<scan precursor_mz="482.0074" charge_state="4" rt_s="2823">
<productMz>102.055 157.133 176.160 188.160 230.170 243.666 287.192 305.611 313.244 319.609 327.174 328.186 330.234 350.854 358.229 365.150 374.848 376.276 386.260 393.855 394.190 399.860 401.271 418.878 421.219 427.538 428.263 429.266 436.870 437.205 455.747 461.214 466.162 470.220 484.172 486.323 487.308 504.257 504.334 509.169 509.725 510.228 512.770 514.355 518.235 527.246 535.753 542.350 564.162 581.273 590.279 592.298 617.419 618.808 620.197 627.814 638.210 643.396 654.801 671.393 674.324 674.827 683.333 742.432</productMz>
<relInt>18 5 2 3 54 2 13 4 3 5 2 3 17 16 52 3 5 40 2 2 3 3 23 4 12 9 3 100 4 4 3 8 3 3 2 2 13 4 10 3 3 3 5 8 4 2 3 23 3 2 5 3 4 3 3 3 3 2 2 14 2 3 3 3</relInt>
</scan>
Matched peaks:
376.276	y1
504.334	y2
617.419	y3
535.753	y7^2
592.298	y8^2
627.814	y9^2
287.192	b1
358.229	b2
429.266	b3
542.350	b4
671.393	b5
742.432	b6
486.323	y2-H2O
487.308	y2-NH3
470.220	y6-NH3^2
618.808	y9-H2O^2
683.333	y10-H2O^2
330.234	a2
401.271	a3
514.355	a4
643.396	a5
102.055	Imm-E
230.170	cleaved tag
Potential peptides:
- [TMT6plex]-GAAIEALNDGELQK[TMT6plex] with a calcium ion in place of two protons (+37.947 Da) (unlocalised), 0.90
From protein: Hsc70-interacting protein (St13, Q99L47); Protein positions: 118-131; Neutral mass: 1924.000 Da

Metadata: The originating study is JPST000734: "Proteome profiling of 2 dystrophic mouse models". In terms of species, the sample is from Mus musculus. Sample details: strain: C57BL/6 background; material: tibialis anterior muscle; health: mixed: healthy and Duchenne muscular dystrophy models; time: 16 weeks of age; multiplexed genotypes: wild type, mdx, mdx52 (3 mice each); fraction: IEF fraction 28. Cleaved with trypsin. Instrument: Q Exactive, HCD.